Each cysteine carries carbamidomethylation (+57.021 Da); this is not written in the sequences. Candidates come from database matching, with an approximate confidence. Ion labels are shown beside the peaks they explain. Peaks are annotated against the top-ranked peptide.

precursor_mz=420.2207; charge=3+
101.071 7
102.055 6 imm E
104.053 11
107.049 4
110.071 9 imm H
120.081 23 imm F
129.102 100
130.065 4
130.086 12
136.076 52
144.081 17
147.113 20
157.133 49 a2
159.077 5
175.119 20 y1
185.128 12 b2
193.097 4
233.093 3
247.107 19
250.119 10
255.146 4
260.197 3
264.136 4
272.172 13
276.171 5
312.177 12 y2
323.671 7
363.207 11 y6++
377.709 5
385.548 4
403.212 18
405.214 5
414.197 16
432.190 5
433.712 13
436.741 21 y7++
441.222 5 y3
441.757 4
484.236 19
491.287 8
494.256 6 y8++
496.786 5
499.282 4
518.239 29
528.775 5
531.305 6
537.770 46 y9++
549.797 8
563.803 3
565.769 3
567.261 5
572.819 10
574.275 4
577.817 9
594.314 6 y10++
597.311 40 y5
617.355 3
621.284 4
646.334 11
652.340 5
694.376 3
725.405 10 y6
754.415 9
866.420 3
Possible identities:
  ALSDFKGVEHR (90%)
Elemental formula: C55H87N17O17
Calculated monoisotopic mass: 1257.6466 Da
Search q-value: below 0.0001
Likely interfering peptide: QYTGYKDMPR [z=3] - 272.172 = y2, 403.212 = y3, 518.239 = y4, 646.334 = y5, 866.420 = y7

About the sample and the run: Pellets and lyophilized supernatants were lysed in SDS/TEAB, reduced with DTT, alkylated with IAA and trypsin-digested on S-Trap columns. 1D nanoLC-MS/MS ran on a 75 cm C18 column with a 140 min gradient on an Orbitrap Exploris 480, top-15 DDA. Digestion of the proteins employed trypsin. Note that the data were acquired on Orbitrap Exploris 480 with HCD fragmentation.